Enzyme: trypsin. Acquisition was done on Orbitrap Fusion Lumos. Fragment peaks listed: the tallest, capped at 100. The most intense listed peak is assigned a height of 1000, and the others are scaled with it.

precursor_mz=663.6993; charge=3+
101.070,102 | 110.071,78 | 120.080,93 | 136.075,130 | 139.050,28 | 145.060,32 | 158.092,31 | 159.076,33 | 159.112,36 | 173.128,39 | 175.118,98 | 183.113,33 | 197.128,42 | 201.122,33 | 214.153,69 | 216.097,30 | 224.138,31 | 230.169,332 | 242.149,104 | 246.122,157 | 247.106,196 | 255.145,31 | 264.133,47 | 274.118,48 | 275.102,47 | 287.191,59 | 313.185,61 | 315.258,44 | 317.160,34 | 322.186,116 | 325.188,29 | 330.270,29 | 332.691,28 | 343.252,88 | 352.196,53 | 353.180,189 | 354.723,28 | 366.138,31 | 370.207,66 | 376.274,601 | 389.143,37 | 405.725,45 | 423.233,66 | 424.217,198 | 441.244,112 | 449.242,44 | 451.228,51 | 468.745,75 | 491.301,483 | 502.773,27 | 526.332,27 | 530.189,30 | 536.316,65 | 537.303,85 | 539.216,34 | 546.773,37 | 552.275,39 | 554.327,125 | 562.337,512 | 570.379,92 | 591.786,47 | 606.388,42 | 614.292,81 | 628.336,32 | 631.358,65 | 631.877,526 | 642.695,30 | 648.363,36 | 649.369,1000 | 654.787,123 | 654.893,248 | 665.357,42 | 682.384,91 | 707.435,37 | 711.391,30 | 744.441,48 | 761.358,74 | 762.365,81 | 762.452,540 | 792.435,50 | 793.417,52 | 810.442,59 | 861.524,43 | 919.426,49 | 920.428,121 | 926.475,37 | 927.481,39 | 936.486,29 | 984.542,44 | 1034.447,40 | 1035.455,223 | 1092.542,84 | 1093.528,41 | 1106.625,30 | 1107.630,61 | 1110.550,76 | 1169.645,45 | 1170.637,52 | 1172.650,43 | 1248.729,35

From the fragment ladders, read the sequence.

Precursor record: m/z 663.6993 | charge 3+ | neutral mass 1988.076 Da.

y series from the C-terminal end, starting value H2O + H+ (19.018):
y1 376.274: +357.256 = K(+229.16)
y2 491.301: +115.027 = D
y3 562.337: +71.036 = A
y4 649.369: +87.032 = S
y5 762.452: +113.083 = L/I
y6 861.524: +99.072 = V
End of the y ladder to MH+: 1127.56 = a gap of unknown composition

b series, N-terminal residue first, counted from a proton (1.007):
b2 242.149: +241.142 = a gap (could be L/I + Q, in either order)
b3 370.207: +128.058 = Q
b4 441.244: +71.037 = A
b5 554.327: +113.083 = L/I
b6 682.384: +128.057 = Q
b7 810.442: +128.058 = Q

From b 810.442, y 861.524 and the neutral mass: 318.12 = a gap of unknown composition

Putting the steps together: <gap 241.142>QALQQ<gap 318.12>VLSADK(tmt). This is not a full sequence. Leu and Ile weigh the same, so both are written L.

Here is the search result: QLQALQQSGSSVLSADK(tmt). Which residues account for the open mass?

241.142 = QL (calculated 241.143)
318.12 = SGSS (calculated 318.118)
Calculated mass 1988.074 Da; observed 1988.076 Da.

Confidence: 99%
Ions assigned: 101.070 is a1, 145.060 is int SG, 159.076 is int SA, 173.128 is int LS-CO, 183.113 is int LS-H2O, 201.122 is int LS, 214.153 is a2, 216.097 is int QS, 224.138 is b2-H2O, 230.169 is intact tag, 242.149 is b2, 313.185 is int LQA, 325.188 is y4^2, 352.196 is b3-H2O, 353.180 is b3-NH3, 370.207 is b3, 376.274 is y1, 423.233 is b4-H2O, 424.217 is b4-NH3, 441.244 is b4, 491.301 is y2, 526.332 is a5, 536.316 is b5-H2O, 537.303 is b5-NH3, 554.327 is b5, 562.337 is y3, 631.358 is y4-H2O, 649.369 is y4, 665.357 is b6-NH3, 682.384 is b6, 744.441 is y5-H2O, 762.452 is y5, 792.435 is b7-H2O, 793.417 is b7-NH3, 810.442 is b7, 861.524 is y6, 936.486 is b9-H2O, 1110.550 is b11-H2O